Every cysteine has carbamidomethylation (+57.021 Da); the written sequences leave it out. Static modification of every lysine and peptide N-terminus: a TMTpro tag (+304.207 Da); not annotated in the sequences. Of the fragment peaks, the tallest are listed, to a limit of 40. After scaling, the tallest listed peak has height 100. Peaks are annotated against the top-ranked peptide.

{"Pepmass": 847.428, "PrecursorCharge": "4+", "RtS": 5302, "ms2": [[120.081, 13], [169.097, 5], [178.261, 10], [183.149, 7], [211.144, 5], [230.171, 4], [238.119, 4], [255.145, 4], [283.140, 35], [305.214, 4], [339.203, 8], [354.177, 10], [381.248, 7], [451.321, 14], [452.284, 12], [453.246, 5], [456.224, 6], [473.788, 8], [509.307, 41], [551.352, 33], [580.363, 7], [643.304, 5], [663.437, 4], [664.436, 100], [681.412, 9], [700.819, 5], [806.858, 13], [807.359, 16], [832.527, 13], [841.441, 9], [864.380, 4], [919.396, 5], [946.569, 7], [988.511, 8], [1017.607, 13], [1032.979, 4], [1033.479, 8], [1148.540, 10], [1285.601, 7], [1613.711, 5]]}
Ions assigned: 451.321 is y1 | 580.363 is y2 | 681.412 is y3 | 841.441 is y4 | 988.511 is y5 | 1148.540 is y6 | 1285.601 is y7 | 643.304 is y7++ | 700.819 is y8++ | 806.858 is y10++ | 1032.979 is y14++ | 452.284 is b1 | 551.352 is b2 | 664.436 is b3 | 832.527 is b5 | 946.569 is b6 | 1017.607 is b7 | 919.396 is y12-NH3++ | 169.097 is int PA | 183.149 is int LP-CO | 211.144 is int LP | 283.140 is int PAN | 339.203 is int PLQ | 354.177 is int PANA | 381.248 is int VLPA | 453.246 is int PLQN | 120.081 is Imm-F | 305.214 is intact tag | 807.359 is y10++ isotope | 1033.479 is y14++ isotope
Potential peptides: {"FVLPANAFASPLQNPDN(+0.98)HCFCTEK": 0.98}
Calculated mass: 3385.6721 Da | Cleavages seen: 16 of 23 | Protein match: Platelet glycoprotein 4 (Cd36, Q08857) | Position in protein: 293-316 | Measured neutral mass: 3385.683 Da | Order not shown by the fragments: P4-A5, F8-S10, P11-N14, P15-D16

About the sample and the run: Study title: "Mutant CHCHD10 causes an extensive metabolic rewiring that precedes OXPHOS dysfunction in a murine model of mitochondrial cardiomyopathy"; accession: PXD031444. Species: Mus musculus. Conditions of this sample: material: heart. The sample was digested using trypsin. Peptides were fragmented with HCD and the spectra were recorded on Orbitrap Fusion Lumos.